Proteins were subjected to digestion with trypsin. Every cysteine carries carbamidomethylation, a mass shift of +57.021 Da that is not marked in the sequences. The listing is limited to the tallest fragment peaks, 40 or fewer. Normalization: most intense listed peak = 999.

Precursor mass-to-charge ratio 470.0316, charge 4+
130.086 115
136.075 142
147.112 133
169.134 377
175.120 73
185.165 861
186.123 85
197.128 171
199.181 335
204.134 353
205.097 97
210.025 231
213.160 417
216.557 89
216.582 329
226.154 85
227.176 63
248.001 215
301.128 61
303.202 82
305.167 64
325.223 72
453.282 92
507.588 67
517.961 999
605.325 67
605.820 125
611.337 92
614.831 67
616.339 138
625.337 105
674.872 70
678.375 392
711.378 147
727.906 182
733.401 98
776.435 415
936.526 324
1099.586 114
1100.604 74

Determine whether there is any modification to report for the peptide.
The answer is no.

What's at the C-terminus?
Lysine, i.e. K.

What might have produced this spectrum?
VLIPVKQYPKFNFVGK (confidence 0.99)

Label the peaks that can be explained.
y1-NH3 at 130.09; Y immonium at 136.08; y1 at 147.11; internal-PV-CO at 169.13; a2 at 185.17; y2-H2O at 186.12; internal-PV at 197.13; internal-LI-CO at 199.18; y2 at 204.13; b2 at 213.16; internal-PK at 226.15; internal-LI at 227.18; y3 at 303.20; internal-PVK at 325.22; internal-PVKQ at 453.28; y13³⁺ at 517.96; y10-NH3²⁺ at 605.82; y11²⁺ at 678.38; y6 at 711.38; y12²⁺ at 727.91; internal-PKFNFV at 733.40; y13²⁺ at 776.44; y8 at 936.53; y9 at 1099.59

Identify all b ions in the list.
b2.

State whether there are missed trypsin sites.
Uncut after K6 and K10; total 2.